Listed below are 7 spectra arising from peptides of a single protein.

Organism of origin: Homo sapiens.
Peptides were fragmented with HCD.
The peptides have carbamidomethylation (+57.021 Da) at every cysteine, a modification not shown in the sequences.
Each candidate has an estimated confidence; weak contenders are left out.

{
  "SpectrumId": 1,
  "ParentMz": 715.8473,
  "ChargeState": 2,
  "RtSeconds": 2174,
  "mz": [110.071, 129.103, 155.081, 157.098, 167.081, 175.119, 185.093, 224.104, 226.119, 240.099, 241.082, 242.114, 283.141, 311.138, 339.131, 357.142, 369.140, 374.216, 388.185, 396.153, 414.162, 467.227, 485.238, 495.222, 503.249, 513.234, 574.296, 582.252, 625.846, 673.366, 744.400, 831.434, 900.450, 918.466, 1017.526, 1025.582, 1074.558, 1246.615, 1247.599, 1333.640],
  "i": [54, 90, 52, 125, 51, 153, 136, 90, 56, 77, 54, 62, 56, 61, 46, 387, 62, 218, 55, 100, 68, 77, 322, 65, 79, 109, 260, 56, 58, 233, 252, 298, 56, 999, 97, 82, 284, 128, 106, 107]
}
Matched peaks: 157.098 a2 | 167.081 b2-H2O | 175.119 y1 | 185.093 b2 | 224.104 b3-H2O | 242.114 b3 | 339.131 b4-H2O | 357.142 b4 | 374.216 y3 | 396.153 b5-H2O | 414.162 b5 | 485.238 a6 | 495.222 b6-H2O | 513.234 b6 | 574.296 y5 | 582.252 b7-H2O | 673.366 y6 | 744.400 y7 | 831.434 y8 | 900.450 y9-H2O | 918.466 y9 | 1017.526 y10 | 1074.558 y11 | 1246.615 y13 | 1333.640 y14
Candidate: PSGDGVSSAVAEAQR (99%)

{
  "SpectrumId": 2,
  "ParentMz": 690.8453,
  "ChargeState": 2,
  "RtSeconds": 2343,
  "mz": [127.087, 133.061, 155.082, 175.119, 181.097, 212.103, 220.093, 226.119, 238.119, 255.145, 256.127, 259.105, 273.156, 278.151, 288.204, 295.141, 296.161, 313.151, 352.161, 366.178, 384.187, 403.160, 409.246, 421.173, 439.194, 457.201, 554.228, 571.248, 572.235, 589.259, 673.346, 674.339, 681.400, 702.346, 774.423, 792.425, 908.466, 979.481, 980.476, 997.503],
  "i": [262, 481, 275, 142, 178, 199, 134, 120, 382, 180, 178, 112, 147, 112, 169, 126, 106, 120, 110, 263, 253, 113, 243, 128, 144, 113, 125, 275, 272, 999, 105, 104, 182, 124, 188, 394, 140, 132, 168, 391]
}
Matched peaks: 127.087 a2 | 133.061 y1 | 155.082 b2 | 220.093 y2 | 226.119 int QP | 238.119 b3-H2O | 256.127 b3 | 259.105 y3-H2O | 278.151 int PPT-H2O | 296.161 int PPT | 313.151 int PAGS | 366.178 b4-H2O | 384.187 b4 | 403.160 y5-H2O | 409.246 int PPTL | 421.173 y5 | 571.248 y7-H2O | 572.235 y7-NH3 | 589.259 y7 | 702.346 y8 | 774.423 b8-H2O | 792.425 b8 | 979.481 y11-H2O | 980.476 y11-NH3 | 997.503 y11
Candidate: GPTQPPTLPAGSGSN (99%)

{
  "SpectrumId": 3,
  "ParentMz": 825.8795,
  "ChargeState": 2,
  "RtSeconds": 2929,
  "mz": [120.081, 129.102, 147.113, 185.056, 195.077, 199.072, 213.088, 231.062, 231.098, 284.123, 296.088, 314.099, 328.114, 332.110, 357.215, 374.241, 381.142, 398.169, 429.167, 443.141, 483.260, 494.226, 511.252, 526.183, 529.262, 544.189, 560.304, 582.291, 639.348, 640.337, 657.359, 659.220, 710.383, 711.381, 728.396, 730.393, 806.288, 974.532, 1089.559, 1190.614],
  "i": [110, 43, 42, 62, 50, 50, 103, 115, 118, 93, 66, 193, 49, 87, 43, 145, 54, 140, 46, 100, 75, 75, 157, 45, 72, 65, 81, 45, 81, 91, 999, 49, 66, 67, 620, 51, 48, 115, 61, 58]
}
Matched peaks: 120.081 imm(F) | 129.102 y1-H2O | 147.113 y1 | 213.088 int TE-H2O | 231.062 b2 | 231.098 int TE | 284.123 int PGE | 314.099 b3-H2O | 332.110 b3 | 357.215 y3-NH3 | 374.241 y3 | 398.169 int PGEN | 443.141 b4-H2O | 511.252 int PGENL | 544.189 b5-H2O | 560.304 y5 | 639.348 y6-H2O | 640.337 y6-NH3 | 657.359 y6 | 659.220 b6-H2O | 710.383 y7-H2O | 728.396 y7 | 806.288 b7-H2O | 974.532 y9 | 1089.559 y10 | 1190.614 y11
Candidate: DDTETDFVAPGENLK (99%)

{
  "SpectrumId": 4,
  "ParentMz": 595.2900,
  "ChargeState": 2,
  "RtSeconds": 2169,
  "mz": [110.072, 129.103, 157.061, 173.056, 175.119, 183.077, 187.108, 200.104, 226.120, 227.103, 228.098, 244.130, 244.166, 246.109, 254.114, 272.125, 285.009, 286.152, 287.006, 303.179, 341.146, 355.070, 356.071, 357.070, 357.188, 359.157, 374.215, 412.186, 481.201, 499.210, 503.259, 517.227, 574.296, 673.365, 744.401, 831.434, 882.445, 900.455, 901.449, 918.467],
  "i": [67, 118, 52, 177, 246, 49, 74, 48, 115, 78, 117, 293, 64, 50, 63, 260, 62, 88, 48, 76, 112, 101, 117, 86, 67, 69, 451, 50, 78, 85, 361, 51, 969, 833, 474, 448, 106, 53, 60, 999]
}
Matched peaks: 173.056 b2 | 175.119 y1 | 187.108 int VS | 200.104 int AQ | 228.098 int SSA-H2O | 244.130 a3 | 246.109 int SSA | 254.114 b3-H2O | 272.125 b3 | 286.152 y2-NH3 | 303.179 y2 | 341.146 b4-H2O | 357.188 y3-NH3 | 359.157 b4 | 374.215 y3 | 503.259 y4 | 517.227 b6 | 574.296 y5 | 673.365 y6 | 744.401 y7 | 831.434 y8 | 900.455 y9-H2O | 918.467 y9
Candidate: DGVSSAVAEAQR (90%)

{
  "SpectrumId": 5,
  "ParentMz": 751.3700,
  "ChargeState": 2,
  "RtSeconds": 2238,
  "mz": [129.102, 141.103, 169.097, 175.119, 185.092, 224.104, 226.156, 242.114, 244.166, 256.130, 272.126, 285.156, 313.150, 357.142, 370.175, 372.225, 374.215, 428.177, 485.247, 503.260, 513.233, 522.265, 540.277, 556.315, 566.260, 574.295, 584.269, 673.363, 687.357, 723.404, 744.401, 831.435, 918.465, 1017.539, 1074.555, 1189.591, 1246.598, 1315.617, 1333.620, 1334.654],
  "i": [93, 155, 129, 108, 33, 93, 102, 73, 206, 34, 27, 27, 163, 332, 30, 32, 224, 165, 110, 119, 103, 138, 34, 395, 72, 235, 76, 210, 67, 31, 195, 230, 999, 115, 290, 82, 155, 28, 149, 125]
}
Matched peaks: 141.103 a2 | 169.097 b2 | 175.119 y1 | 185.092 int PS | 224.104 int PSG-H2O | 242.114 int PSG | 256.130 b3 | 272.126 int DGV | 285.156 a4 | 313.150 b4 | 357.142 int PSGD | 374.215 y3 | 428.177 b5 | 485.247 y4-H2O | 503.260 y4 | 513.233 int PSGDGV | 566.260 b7-H2O | 574.295 y5 | 584.269 b7 | 673.363 y6 | 744.401 y7 | 831.435 y8 | 918.465 y9 | 1017.539 y10 | 1074.555 y11 | 1189.591 y12 | 1246.598 y13 | 1315.617 y14-H2O
Candidate: APSGDGVSSAVAEAQR (99%)

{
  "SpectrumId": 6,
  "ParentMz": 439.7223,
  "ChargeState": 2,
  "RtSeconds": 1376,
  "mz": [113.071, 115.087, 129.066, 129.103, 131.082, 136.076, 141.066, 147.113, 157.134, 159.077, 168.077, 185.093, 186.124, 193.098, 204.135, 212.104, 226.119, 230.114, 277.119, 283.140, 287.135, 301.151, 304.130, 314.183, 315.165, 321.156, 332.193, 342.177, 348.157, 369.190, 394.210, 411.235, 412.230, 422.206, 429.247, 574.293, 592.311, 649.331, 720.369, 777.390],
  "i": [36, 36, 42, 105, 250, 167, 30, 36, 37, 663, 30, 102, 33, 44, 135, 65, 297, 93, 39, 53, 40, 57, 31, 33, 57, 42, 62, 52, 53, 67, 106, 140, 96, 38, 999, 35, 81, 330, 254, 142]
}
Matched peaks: 129.066 int GA | 129.103 y1-H2O | 131.082 a2 | 136.076 imm(Y) | 141.066 b2-H2O | 147.113 y1 | 159.077 b2 | 186.124 y2-H2O | 204.135 y2 | 212.104 b3-H2O | 226.119 int PQ | 230.114 b3 | 283.140 int PQG | 287.135 b4 | 314.183 y3-H2O | 315.165 y3-NH3 | 332.193 y3 | 411.235 y4-H2O | 429.247 y4 | 592.311 y5 | 649.331 y6 | 720.369 y7 | 777.390 y8
Candidate: TGAGYPQGK (99%)

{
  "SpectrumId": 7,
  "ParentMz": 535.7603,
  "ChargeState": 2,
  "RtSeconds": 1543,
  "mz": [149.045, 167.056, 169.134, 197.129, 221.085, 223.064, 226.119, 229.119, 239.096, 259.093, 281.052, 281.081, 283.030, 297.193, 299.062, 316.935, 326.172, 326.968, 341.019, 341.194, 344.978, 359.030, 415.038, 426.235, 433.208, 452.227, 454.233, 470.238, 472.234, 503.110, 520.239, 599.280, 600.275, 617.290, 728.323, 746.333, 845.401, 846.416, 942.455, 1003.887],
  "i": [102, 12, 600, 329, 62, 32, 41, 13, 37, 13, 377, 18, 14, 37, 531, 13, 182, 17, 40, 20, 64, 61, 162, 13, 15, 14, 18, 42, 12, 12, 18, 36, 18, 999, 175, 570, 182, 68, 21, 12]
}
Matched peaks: 169.134 int PV-CO | 197.129 int PV | 226.119 b3 | 229.119 int VE | 259.093 y2-H2O | 326.172 int PVE | 341.194 int PSR | 426.235 a5 | 433.208 y3 | 454.233 b5 | 470.238 int EPSR | 520.239 y4 | 599.280 y5-H2O | 617.290 y5 | 728.323 y6-H2O | 746.333 y6 | 845.401 y7 | 942.455 y8
Candidate: GAPVEPSREE (99%)

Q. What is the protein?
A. Eukaryotic peptide chain release factor GTP-binding subunit ERF3B (GSPT2, Q8IYD1).

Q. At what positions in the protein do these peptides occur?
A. APSGDGVSSAVAEAQR (26-41), PSGDGVSSAVAEAQR (27-41), DGVSSAVAEAQR (30-41), GPTQPPTLPAGSGSN (75-89), TGAGYPQGK (94-102), GAPVEPSREE (107-116), DDTETDFVAPGENLK (478-492).

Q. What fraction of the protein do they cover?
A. Residues covered: 65; residues in the protein: 628; coverage: 10%.